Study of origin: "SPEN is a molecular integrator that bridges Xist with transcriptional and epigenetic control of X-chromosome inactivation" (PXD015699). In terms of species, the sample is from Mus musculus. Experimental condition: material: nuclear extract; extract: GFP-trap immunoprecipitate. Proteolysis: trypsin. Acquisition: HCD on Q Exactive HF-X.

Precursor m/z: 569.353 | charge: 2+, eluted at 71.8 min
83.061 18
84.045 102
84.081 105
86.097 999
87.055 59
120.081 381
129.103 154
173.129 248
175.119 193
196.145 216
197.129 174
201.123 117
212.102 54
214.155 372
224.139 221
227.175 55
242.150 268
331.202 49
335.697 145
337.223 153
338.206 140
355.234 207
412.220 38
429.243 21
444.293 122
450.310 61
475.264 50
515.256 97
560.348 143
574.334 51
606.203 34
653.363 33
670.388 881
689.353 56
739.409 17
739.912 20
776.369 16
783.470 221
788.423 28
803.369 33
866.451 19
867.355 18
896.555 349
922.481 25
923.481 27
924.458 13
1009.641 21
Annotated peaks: 86.10: immonium L/I; 670.39: y6; 214.16: a2; 896.56: y8; 242.15: b2; 783.47: y7; 224.14: b2-H2O; 355.23: b3; 175.12: y1; 337.22: b3-H2O; 335.70: y6^2; 560.35: precursor-H2O^2; 338.21: b3-NH3; 444.29: y4; 84.05: immonium E-H2O; 450.31: b4-H2O; 227.18: internal LL; 653.36: y6-NH3; 1009.64: y9
Proposed peptides:
- QLLLPELGVR [0.99]
Elemental formula: C52H92N14O14; Monoisotopic mass: 1136.6917 Da; Explained intensity: 69%; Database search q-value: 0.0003; Protein: Adenylyltransferase and sulfurtransferase MOCS3 (Mocs3, A2BDX3); Observed mass: 1136.691 Da; Order not shown by the fragments: P5-E6, L7-V9